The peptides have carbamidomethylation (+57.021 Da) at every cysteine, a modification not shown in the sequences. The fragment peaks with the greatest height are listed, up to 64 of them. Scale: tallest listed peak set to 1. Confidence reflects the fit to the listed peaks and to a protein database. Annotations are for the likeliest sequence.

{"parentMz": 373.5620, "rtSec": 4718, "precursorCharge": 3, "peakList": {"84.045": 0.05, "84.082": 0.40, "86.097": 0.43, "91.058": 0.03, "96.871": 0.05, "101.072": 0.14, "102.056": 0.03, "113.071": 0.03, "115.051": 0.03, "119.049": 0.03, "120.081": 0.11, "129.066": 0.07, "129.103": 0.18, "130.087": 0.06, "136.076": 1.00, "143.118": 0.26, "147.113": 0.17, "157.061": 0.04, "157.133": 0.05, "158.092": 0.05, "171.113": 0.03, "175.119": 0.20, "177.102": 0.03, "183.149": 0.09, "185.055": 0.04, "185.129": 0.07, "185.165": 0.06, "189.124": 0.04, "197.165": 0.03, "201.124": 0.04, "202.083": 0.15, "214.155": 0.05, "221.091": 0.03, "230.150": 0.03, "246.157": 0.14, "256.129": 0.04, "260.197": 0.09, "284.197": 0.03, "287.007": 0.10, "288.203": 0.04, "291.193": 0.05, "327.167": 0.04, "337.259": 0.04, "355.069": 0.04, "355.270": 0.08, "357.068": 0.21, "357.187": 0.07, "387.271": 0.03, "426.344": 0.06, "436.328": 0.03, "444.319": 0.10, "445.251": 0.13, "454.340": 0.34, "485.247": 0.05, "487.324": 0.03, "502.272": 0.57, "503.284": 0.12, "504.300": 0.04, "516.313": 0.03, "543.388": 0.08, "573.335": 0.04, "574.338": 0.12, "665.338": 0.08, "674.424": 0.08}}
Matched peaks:
175.119: y(1)
246.157: y(2)
445.251: y(4)
502.272: y(5)
665.338: y(6)
355.270: b(3)
454.340: b(4)
674.424: b(6)
158.092: y(1)-NH3
357.187: y(3)-NH3
485.247: y(5)-NH3
337.259: b(3)-H2O
436.328: b(4)-H2O
426.344: a(4)
129.066: internal GA
221.091: internal YG
84.045: Q-NH3 immonium
84.082: K-NH3 immonium
86.097: L/I immonium
101.072: Q immonium
136.076: Y immonium
Interpretation: KLLVYGAQAR
Match probability: 0.99
Formula: C51H87N15O13 | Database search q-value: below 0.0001 | Measured neutral mass: 1117.664 Da | Order not fixed by the main ion series: K1-L3, A7-Q8

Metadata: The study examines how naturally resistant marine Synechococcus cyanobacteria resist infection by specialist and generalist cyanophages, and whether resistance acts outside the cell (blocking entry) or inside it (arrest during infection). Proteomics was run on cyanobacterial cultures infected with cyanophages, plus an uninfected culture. Sample conditions: organism: Synechococcus; treatment: cyanophage infection. The peptides result from digestion with trypsin. Setup: Q Exactive, HCD.